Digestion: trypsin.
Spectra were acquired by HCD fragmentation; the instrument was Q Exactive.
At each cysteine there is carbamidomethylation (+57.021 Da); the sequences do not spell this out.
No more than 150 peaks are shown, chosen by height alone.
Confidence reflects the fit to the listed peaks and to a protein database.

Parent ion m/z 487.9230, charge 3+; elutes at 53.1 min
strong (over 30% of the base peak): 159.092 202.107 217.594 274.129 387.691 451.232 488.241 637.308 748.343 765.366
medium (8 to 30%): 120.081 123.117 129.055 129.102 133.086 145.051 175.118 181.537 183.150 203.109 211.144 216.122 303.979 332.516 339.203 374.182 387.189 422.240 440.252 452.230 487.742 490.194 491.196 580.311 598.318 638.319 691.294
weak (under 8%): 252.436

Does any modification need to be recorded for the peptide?
No, there is none to report.

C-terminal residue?
R = arginine.

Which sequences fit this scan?
PLQTASVQWFER (very strong)

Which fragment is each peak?
| m/z | ion |
|---|---|
| 120.081 | immonium F |
| 159.092 | immonium W |
| 175.118 | y1 |
| 183.150 | a2 |
| 211.144 | b2 |
| 339.203 | b3 |
| 374.182 | y5-H2O++ |
| 422.240 | b4-H2O |
| 440.252 | b4 |
| 451.232 | y3 |
| 580.311 | b6-H2O |
| 598.318 | b6 |
| 637.308 | y4 |
| 748.343 | y5-NH3 |
| 765.366 | y5 |

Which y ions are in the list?
y1, y3, y4 and y5.